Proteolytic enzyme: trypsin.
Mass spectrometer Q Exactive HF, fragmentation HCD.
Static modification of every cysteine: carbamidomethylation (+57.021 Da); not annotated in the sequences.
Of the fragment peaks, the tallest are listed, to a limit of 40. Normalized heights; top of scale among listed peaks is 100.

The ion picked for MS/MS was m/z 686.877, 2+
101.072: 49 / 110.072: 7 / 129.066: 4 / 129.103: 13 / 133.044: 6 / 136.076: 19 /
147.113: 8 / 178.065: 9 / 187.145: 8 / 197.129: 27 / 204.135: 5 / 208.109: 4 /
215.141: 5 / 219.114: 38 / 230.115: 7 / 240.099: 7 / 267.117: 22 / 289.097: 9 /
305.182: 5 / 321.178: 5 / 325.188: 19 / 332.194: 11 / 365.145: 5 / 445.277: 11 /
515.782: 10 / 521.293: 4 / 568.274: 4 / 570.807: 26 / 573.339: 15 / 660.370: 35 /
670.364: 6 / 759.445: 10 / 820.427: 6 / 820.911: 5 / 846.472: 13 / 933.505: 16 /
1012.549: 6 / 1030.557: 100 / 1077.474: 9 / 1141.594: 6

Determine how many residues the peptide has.
It has 14 residues.

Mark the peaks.
y1+ +K: 147.11
y3+ +GQ: 332.19
y4+ +L: 445.28
y6+ +GA: 573.34
y7+ +S: 660.37
y8+ +V: 759.45
y9+ +S: 846.47
y10+ +S: 933.51
y11+ +P: 1030.56
y11++: 515.78
b2+ +LT: 215.14
y1-H2O+: 129.10
y11-H2O+: 1012.55
y12-NH3+: 1141.59
y12-H2O++: 570.81
b2-H2O+: 197.13
b3-H2O+: 325.19
a2+: 187.15
internal-GA: 129.07
internal-TQ: 230.12
Imm-Q: 101.07

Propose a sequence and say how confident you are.
#1 LTQPSSVSGALGQK (confidence 99%)

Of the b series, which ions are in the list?
b2.

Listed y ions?
y1, y3, y4, y6, y7, y8, y9, y10 and y11.

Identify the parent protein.
Ig-like domain-containing protein (A0A452QF72, Ursus americanus), residues 4 to 17; number of other genes with the same peptide: 4.